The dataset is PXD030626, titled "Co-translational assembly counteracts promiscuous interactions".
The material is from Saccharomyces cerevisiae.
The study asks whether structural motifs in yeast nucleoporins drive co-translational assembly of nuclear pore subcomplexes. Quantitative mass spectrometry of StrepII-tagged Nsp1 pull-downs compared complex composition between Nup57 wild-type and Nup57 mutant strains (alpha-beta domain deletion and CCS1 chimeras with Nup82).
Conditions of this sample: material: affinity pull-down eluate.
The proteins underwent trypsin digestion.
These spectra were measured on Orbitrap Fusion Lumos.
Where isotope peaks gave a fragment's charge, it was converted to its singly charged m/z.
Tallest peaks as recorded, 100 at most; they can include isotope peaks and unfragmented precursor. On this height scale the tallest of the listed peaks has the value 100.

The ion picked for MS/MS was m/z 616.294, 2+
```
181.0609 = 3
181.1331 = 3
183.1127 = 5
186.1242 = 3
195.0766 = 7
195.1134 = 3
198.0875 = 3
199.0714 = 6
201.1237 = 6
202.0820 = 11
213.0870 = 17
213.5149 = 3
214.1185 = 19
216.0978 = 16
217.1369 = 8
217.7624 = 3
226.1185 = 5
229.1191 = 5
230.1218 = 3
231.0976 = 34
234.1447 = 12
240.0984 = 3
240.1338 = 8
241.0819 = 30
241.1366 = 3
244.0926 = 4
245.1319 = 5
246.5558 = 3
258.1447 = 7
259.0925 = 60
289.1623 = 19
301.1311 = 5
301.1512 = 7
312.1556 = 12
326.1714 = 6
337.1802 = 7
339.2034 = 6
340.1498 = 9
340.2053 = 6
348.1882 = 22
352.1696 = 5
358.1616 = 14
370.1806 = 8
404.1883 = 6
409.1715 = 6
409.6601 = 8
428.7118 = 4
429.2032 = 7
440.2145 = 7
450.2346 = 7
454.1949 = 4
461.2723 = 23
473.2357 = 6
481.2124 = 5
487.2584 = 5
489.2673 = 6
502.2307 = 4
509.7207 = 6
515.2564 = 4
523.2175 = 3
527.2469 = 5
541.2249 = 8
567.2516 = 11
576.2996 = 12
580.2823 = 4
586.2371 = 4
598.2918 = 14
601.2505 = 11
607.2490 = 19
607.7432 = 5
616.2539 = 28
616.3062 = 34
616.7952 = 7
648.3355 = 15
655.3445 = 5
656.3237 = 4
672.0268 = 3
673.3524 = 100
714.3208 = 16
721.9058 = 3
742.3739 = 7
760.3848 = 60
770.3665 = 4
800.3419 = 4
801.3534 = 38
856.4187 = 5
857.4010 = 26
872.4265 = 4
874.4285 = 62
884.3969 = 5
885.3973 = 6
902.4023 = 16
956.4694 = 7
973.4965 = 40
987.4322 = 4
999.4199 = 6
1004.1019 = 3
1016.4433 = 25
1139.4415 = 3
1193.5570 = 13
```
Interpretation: EEVNSPDLNSK
ID confidence: firm, 99%
Modified residues: none
Chemical formula: C50H82N14O22
Calculated monoisotopic mass: 1230.5728 Da
Share of listed intensity explained: 55%
Bond coverage: 8 of 10
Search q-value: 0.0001
From protein: AP-3 complex subunit delta (APL5, Q08951)
Position in protein: 57-67
Taxon: Saccharomyces cerevisiae
What each peak is: y6+ (673.3524) | y8+ (874.4285) | b2+ (259.0925) | y7+ (760.3848) | y9+ (973.4965) | a2+ (231.0976) | b2-H2O+ (241.0819) | y8-NH3+ (857.4010) | y4+ (461.2723) | y3+ (348.1882) | int. VN (214.1185) | int. PD (213.0870) | b3+ (358.1616) | y2+ (234.1447) | y5+ (576.2996) | int. NS (202.0820) | b3-H2O+ (340.1498) | b5-H2O+ (541.2249) | y8-NH3++ (429.2032) | y6++ (337.1802) | int. PDLN (440.2145) | y9-NH3+ (956.4694) | int. VNS (301.1512) | y7-H2O+ (742.3739) | int. PDL (326.1714) | int. EV-CO (201.1237) | y8-H2O+ (856.4187) | int. EV (229.1191) | b8+ (884.3969) | int. PDLNS (527.2469) | y6-H2O+ (655.3445) | b4-H2O+ (454.1949) | y6-NH3+ (656.3237) | y8-H2O++ (428.7118) | int. VN-CO (186.1242)